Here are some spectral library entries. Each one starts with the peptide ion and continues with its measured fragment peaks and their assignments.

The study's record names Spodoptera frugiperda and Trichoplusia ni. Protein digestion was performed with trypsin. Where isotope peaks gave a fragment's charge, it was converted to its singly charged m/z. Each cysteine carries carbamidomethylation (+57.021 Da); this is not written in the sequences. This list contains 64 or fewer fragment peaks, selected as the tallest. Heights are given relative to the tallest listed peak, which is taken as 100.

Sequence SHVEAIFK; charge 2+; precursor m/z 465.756
110.072 60% imm(H), 115.087 7%,
120.081 72% imm(F), 129.102 79% y1-H2O,
130.087 59% y1-NH3, 136.076 44%,
139.087 7%, 141.102 6%,
147.113 69% y1, 150.055 8%,
152.082 9%, 157.134 8%,
158.092 11%, 166.061 11%,
167.081 8%, 167.093 23%,
174.055 7%, 175.119 48%,
179.093 9%, 195.089 12%,
197.104 20% a2, 201.087 6% int. EA,
201.123 9% int. VE-CO, 203.085 17%,
207.088 8% b2-H2O, 208.072 22%,
214.053 8%, 225.098 100% b2,
229.118 15% int. VE, 231.079 7%,
232.140 11%, 237.135 8% int. HV,
249.160 16%, 262.139 8%,
276.172 7% y2-H2O, 284.124 7%,
288.203 7%, 294.181 44% y2,
300.155 33% int. VEA, 314.170 6% int. EAI,
324.167 25% b3, 359.240 30%,
437.215 8% int. HVEA, 453.209 15% b4,
474.268 28%, 478.303 7% y4,
524.247 39% b5, 557.357 18%,
569.342 10%, 577.333 26%,
585.352 13%, 607.347 8% y5,
633.294 8%, 637.330 40% b6,
654.431 7%, 706.416 17% y6,
720.371 11%, 730.351 25%,
740.396 12%, 758.347 18%,
775.376 7%, 784.362 7%,
803.405 22%, 843.473 12% y7
Reliability: 99%

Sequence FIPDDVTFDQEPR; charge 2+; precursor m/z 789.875
110.072 3%, 115.087 2%,
120.081 53% imm(F), 129.103 3%,
136.076 2%, 141.102 3%,
147.113 2%, 158.092 2% y1-NH3,
167.081 2%, 169.097 2%,
173.129 1% int. VT-CO, 175.119 10% y1,
183.113 2% int. VT-H2O, 183.149 2%,
185.092 18% int. PD-CO, 187.108 3%,
200.139 3%, 201.123 8% int. VT,
213.087 28% int. PD, 216.098 2%,
221.129 2%, 228.134 2%,
229.118 3%, 231.061 2% int. DD,
233.165 62% a2, 235.121 2%,
255.145 11% y2-NH3, 256.129 5%,
261.160 9% b2, 272.172 65% y2,
284.125 2%, 286.139 3%,
298.139 1%, 328.114 100% int. PDD,
345.142 2%, 381.177 8%,
383.195 1%, 399.187 30%,
401.216 4% y3, 427.183 17% int. PDDV,
429.161 2%, 492.208 3% int. TFDQ,
500.233 2%, 510.219 6%,
511.274 2%, 512.248 5% y4-NH3,
528.232 4% int. PDDVT, 529.274 48% y4,
621.250 2%, 627.274 2% y5-NH3,
644.300 20% y5, 657.288 2%,
675.297 1% int. PDDVTF, 848.392 3%,
875.393 2% y7-NH3, 892.415 82% y7,
991.484 26% y8, 1106.511 34% y9,
1128.546 2%, 1204.524 2%,
1221.538 31% y10, 1231.521 2%,
1300.581 3% y11-H2O, 1318.591 56% y11
Reliability: 99%

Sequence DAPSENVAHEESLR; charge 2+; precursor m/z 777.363
110.072 4% imm(H), 112.051 6%,
136.062 6%, 141.102 2%,
152.057 3%, 157.097 9% int. PS-CO,
158.092 2% y1-NH3, 159.077 18% a2,
167.082 9% int. PS-H2O, 175.119 26% y1,
185.092 17% int. PS, 186.124 2%,
187.072 7% b2, 209.103 2% int. AH,
238.118 2%, 244.093 4% int. EN,
266.111 3% b3-H2O, 272.172 7%,
284.124 4% b3, 286.136 3%,
288.203 3% y2, 296.124 18% int. PSE-H2O,
304.162 5%, 314.134 12% int. PSE,
331.125 3% int. SEN, 353.146 3% b4-H2O,
375.235 15% y3, 400.183 3%,
411.151 3%, 428.176 25% int. PSEN,
482.189 3% b5-H2O, 499.254 8%,
504.280 16% y4, 510.224 3%,
527.250 15% int. PSENV, 527.768 6% y9 2+,
570.291 2%, 581.259 3%,
598.284 6% int. PSENVA, 633.320 25% y5,
640.799 3%, 675.326 6% y12-H2O 2+,
713.310 3% b7, 735.340 5%,
753.352 3% y6-NH3, 758.366 6%,
770.379 62% y6, 841.416 99% y7,
851.401 6%, 940.484 27% y8,
1037.505 5% y9-NH3, 1054.527 36% y9,
1165.556 14% y10-H2O, 1183.572 25% y10,
1252.584 7% y11-H2O, 1262.566 4%,
1270.602 48% y11, 1281.576 11%,
1350.632 20% y12-NH3, 1367.655 100% y12,
1421.672 3% y13-NH3, 1438.690 10% y13,
1448.666 3%, 1535.699 5%
Reliability: 99%

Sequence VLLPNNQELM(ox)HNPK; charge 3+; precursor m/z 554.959
110.072 22% imm(H), 115.087 22%,
120.081 29%, 127.087 6%,
129.102 49% y1-H2O, 130.087 19% y1-NH3,
136.076 6%, 141.102 8%,
145.097 15%, 147.113 30% y1,
157.097 9%, 167.081 7%,
169.097 8%, 173.092 6%,
175.119 8%, 181.097 7%,
183.149 6%, 184.108 7%,
185.092 9%, 185.165 100% a2,
186.124 31%, 197.129 6%,
198.124 13%, 199.181 47%,
212.103 24%, 213.160 71% b2,
214.119 11%, 215.139 9%,
216.098 6%, 226.119 31%,
226.154 10% y2-H2O, 227.176 20%,
244.130 7%, 244.166 38% y2,
245.096 7%, 252.110 9%,
261.156 21%, 326.144 7% int. PNN,
327.202 11%, 358.210 11% y3,
408.226 9%, 433.213 6%,
495.267 9% y4, 578.307 6% y5-CH4SO,
583.246 5% int. PNNQE, 605.286 9%,
642.304 6% y5, 691.388 6% y6-CH4SO,
699.343 7%, 755.388 6% y6,
786.373 12%, 819.439 17%,
883.429 44%, 930.466 7%,
1094.467 9%, 1097.545 6%,
1126.532 9% y9, 1176.577 8% y10-CH4SO,
1240.574 10% y10, 1256.604 9%,
1273.630 26% y11-CH4SO, 1311.553 7%,
1320.601 9% y11-NH3, 1337.626 35% y11
Reliability: 85%
Alternative assignments: VLIPNNQELM(ox)HNPK, 15%

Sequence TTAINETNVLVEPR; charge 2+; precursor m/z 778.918
110.072 11%, 120.081 17%,
129.102 6%, 130.087 12%,
136.076 14%, 147.113 4%,
157.097 6%, 157.134 17% int. AI-CO,
158.092 6% y1-NH3, 159.077 4%,
171.076 4%, 173.092 4% int. TA,
175.107 7% a2, 175.119 46% y1,
185.092 56% b2-H2O, 185.128 6% int. AI,
203.103 14% b2, 211.108 5%,
212.103 5%, 216.098 5% int. TN,
228.134 8% int. IN, 230.113 5%,
244.093 9% int. NE, 251.105 7%,
255.145 11% y2-NH3, 256.129 93% b3-H2O,
271.177 13%, 272.172 100% y2,
274.140 28% b3, 279.097 5%,
299.172 4% int. AIN, 315.167 3% int. TNV,
327.130 4%, 345.087 14%,
359.232 7%, 373.220 4%,
383.202 4% y3-H2O, 401.215 24% y3,
418.247 5%, 446.148 7%,
464.161 10%, 469.278 6%,
474.145 14%, 484.241 5% b5-NH3,
492.154 15%, 500.284 15% y4,
558.251 5%, 601.369 4%,
612.285 3%, 613.368 32% y5,
712.437 11% y6, 743.446 6%,
761.344 11%, 762.335 4%,
826.479 23% y7, 927.528 46% y8,
1021.542 4%, 1038.562 6% y9-H2O,
1056.569 28% y9, 1153.589 7% y10-NH3,
1170.613 87% y10, 1181.585 4%,
1283.693 17% y11, 1354.731 13% y12
Reliability: 99%

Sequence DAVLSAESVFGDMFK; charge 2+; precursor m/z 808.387
110.072 10%, 120.081 30% imm(F),
129.103 16% y1-H2O, 130.086 13% y1-NH3,
136.076 11%, 147.113 24% y1,
159.077 28% a2, 169.097 9%,
171.113 5% int. AV, 175.119 11%,
183.055 17%, 183.113 5% int. LS-H2O,
185.165 10% int. VL-CO, 187.071 100% b2,
201.087 5% int. AE, 201.123 12% int. LS,
211.144 6%, 213.160 8% int. VL,
240.134 9%, 241.118 18%,
244.166 9%, 258.145 16% a3,
271.129 8%, 284.170 6%,
286.140 100% b3, 288.117 7% int. SAE,
294.181 20% y2, 298.138 5%,
299.123 30%, 304.095 5% int. GDM,
320.124 16% int. FGD, 325.224 5%,
327.130 11%, 353.219 7%,
355.160 5%, 369.177 5%,
384.212 7%, 387.189 5% int. AESV,
399.226 7% b4, 412.207 42%,
425.222 19% y3, 426.189 8%,
451.164 5% int. FGDM, 456.211 6%,
540.247 11% y4, 597.268 26% y5,
610.318 7%, 709.388 15%,
744.338 49% y6, 753.425 5%,
822.471 5%, 843.410 11% y7,
861.430 6%, 930.438 19% y8,
931.428 7%, 937.543 5%,
959.540 6%, 1041.473 5% y9-H2O,
1047.505 5%, 1059.480 15% y9,
1105.638 60%, 1130.511 11% y10,
1217.554 42% y11, 1330.637 14% y12
Reliability: 99%